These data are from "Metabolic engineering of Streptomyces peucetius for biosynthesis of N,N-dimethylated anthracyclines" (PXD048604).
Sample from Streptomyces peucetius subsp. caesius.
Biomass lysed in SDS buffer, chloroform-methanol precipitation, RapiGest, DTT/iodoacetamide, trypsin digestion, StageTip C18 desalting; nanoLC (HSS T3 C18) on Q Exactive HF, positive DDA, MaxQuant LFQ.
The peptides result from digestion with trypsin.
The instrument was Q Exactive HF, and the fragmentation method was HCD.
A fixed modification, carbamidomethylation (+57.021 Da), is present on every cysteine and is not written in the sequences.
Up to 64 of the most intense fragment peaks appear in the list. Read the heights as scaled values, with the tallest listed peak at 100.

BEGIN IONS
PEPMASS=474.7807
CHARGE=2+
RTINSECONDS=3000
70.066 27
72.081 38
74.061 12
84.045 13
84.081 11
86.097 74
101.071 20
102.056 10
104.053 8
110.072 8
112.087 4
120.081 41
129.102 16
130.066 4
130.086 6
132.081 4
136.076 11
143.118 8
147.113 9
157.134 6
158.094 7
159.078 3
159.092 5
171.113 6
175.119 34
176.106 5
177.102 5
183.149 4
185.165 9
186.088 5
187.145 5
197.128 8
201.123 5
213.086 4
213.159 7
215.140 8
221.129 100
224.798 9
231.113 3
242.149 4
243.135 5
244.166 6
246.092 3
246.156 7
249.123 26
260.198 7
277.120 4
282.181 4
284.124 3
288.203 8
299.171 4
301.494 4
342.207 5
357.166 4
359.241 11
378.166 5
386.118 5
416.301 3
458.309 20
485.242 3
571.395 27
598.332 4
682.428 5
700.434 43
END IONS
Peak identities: 175.119 y1 +R, 246.156 y2 +A, 359.241 y3 +L, 458.309 y4 +V, 571.395 y5 +L, 700.434 y6 +E, 249.123 b2 +TF, 378.166 b3 +E, 158.094 y1-NH3, 682.428 y6-H2O, 231.113 b2-H2O, 74.061 a1, 221.129 a2, 185.165 internal LV-CO, 213.159 internal LV, 215.140 internal EL-CO, 243.135 internal EL, 277.120 internal FE, 72.081 V immonium, 84.045 E-H2O immonium, 86.097 L/I immonium, 102.056 E immonium, 112.087 R-NH3 immonium, 120.081 F immonium
Best hit: TFELVLAR [99%]
Molecular formula: C44H73N11O12 | Share of listed intensity explained: 65% | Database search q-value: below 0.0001 | Measured neutral mass: 947.547 Da | Stretches of unproven order: T1-F2